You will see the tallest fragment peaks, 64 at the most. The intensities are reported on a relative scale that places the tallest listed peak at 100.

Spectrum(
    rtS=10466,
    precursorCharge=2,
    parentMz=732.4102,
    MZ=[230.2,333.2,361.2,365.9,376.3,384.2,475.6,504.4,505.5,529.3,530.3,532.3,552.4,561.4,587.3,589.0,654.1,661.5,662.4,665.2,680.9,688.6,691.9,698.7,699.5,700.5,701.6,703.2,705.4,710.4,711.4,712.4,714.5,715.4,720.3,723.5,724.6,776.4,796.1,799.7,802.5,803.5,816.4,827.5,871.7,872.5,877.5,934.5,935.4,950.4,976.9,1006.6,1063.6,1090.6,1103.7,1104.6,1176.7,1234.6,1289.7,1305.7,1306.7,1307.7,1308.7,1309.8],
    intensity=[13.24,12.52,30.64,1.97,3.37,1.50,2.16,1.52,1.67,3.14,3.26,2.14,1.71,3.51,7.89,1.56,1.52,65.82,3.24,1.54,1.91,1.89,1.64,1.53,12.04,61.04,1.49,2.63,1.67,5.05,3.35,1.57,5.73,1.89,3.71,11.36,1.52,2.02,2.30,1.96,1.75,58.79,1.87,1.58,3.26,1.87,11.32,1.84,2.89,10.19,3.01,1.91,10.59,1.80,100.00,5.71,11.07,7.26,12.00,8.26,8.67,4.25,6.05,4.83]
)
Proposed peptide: (tmt)-MPETDFLIIR 99%
PTMs: a TMT 6/10/11-plex tag on the N-terminus
Matched intensity: 62%
Bond coverage: 8 of 9
Labelled peaks: a1 (333.2); b1 (361.2); b3 (587.3); y5 (661.5); y5 isotope (662.4); prec-H2O 2+ (723.5); y6 (776.4); b5 (803.5); y7 (877.5); b6 (950.4); b7 (1063.6); y9 (1103.7); y9 isotope (1104.6); b8 (1176.7); b9 (1289.7)

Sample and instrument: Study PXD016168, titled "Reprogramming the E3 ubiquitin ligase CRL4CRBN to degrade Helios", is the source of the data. Taxonomy: Homo sapiens. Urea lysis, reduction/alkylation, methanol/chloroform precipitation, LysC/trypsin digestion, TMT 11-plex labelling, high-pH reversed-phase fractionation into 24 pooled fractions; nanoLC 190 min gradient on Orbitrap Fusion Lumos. Conditions of this sample: run type: fraction series; strain: Jurkat; material: cells; health: T-cell acute lymphoblastic leukemia cell line; time: 4 hours; tmt channels: vehicle (DMSO) x3, ALV1 1 µM, ALV2 1 µM; fraction: 7. Proteolysis: trypsin. Instrument = Orbitrap Fusion Lumos; fragmentation = CID. Fragment masses are of low resolution, good to about 0.5 m/z.